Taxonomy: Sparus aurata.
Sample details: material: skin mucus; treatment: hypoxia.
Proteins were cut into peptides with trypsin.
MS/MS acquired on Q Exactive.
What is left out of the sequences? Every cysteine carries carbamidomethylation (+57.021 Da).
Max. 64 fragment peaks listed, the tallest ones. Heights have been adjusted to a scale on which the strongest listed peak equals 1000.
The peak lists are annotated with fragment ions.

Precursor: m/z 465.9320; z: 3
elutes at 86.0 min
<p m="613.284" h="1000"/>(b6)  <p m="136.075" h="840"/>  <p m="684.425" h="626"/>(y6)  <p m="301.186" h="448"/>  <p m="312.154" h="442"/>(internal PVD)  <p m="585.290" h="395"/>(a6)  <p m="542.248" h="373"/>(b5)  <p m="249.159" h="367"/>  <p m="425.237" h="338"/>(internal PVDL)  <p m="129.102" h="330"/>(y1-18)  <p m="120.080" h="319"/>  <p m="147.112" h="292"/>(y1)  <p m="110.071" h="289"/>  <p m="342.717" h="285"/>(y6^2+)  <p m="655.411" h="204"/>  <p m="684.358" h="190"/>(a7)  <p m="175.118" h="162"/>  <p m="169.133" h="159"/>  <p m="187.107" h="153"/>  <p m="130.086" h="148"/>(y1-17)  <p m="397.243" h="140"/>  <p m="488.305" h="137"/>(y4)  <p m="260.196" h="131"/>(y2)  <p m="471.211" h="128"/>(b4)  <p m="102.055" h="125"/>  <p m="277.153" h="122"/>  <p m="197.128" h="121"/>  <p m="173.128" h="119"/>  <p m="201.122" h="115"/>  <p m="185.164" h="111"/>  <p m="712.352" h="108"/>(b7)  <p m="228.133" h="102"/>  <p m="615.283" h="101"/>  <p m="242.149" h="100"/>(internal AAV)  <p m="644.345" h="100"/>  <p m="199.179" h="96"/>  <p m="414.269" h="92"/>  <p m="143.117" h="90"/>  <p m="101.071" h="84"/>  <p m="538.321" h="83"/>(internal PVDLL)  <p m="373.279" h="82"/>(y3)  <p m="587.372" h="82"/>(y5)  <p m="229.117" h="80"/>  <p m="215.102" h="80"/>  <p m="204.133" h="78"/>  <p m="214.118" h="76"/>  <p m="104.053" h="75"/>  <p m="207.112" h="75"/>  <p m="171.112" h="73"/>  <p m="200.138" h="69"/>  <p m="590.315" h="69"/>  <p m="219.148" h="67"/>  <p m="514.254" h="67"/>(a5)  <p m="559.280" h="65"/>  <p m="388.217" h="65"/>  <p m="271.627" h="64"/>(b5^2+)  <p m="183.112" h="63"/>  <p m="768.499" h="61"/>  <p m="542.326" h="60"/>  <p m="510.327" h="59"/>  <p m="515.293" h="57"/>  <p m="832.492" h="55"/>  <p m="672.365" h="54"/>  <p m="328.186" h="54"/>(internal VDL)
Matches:
* RCPGAAVPVDLLK, near certain, 99%
Modifications: only the fixed ones; Calculated monoisotopic mass: 1394.7704 Da; Intensity explained: 49%; Bonds covered: 9 of 12; Protein's organism: Sparus aurata
Likely also present: YLLQLPGK/2 at m/z 466.28, with y2 204.13, b2 277.15, y3 301.19, y4 414.27, y5 542.33, y6 655.41, y7 768.50